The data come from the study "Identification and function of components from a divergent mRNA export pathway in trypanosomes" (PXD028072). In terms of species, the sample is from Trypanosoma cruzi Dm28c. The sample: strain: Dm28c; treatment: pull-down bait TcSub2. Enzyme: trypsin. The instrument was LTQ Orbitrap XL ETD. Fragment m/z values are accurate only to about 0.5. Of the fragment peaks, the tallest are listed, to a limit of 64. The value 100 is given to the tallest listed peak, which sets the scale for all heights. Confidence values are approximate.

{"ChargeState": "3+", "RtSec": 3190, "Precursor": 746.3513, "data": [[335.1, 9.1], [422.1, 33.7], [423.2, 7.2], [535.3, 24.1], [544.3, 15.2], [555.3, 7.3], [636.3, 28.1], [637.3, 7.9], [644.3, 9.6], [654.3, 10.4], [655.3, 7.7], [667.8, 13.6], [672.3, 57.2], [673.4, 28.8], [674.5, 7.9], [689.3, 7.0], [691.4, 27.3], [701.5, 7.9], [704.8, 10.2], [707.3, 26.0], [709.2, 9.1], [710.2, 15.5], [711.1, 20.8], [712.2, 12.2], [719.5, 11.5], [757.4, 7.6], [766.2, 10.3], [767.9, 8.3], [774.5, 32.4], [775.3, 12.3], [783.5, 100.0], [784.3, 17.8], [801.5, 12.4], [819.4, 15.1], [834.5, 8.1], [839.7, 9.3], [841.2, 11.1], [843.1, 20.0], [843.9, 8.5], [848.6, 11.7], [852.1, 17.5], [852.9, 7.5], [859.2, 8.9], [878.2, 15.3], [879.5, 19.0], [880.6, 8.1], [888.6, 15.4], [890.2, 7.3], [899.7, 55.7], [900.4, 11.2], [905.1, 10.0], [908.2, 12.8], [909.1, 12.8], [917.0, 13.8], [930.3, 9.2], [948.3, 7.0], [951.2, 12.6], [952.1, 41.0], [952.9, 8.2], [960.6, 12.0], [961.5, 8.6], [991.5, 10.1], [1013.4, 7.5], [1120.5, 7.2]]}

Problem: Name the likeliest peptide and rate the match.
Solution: AFVSGPIPGDTEETEATLSC[Carbamidomethyl]R
ID confidence: confident, 99%
Runners-up: none found

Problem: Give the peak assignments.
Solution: [(335.1, "y2+"), (422.1, "y3+"), (535.3, "y4+"), (636.3, "y5+"), (707.3, "y6+"), (783.5, "y14++"), (888.6, "y16++"), (917.0, "y17++"), (960.6, "y18++"), (672.3, "b7+"), (701.5, "b14++"), (801.5, "b16++"), (852.1, "b17++"), (952.1, "b19++"), (689.3, "y6-H2O+"), (819.4, "y7-NH3+"), (774.5, "y14-H2O++"), (654.3, "b7-H2O+"), (899.7, "b18-H2O++"), (644.3, "a7+"), (423.2, "y3+ isotope"), (637.3, "y5+ isotope"), (673.4, "b7+ isotope")]

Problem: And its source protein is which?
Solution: Uncharacterized protein (ECC02_005166, A0A7J6Y6B9), residues 600 to 620 (not unique: other genes encoding it, 3).

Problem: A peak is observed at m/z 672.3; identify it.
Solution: m/z 672.3 is assigned as b7+, that is, the first 7 residues (AFVSGPI), charge 1+.

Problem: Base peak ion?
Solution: What appears at m/z 783.5 is y14++, namely the last 14 residues (PGDTEETEATLSCR), charge 2+.

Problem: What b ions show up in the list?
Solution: b7, b14, b16, b17 and b19.